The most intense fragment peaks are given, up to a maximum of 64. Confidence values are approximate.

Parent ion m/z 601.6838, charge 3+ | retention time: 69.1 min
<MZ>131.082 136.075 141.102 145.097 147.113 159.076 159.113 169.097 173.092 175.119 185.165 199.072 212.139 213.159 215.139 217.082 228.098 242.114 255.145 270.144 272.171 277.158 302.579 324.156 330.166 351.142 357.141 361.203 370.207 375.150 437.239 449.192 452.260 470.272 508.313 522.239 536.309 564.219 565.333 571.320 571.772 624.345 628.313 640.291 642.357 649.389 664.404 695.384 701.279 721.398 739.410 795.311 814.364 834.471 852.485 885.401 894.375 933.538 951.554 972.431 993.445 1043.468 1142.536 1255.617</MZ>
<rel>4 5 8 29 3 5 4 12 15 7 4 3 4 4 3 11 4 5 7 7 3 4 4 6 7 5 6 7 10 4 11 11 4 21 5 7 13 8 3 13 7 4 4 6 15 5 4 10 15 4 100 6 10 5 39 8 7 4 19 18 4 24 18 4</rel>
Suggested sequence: no reliable match

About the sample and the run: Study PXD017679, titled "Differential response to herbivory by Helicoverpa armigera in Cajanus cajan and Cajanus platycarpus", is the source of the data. Organism of origin: Cajanus cajan. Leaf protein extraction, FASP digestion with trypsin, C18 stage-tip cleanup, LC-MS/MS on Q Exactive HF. Recorded for this sample: material: leaf. Digestion: trypsin. The experiment used Q Exactive HF as its mass spectrometer.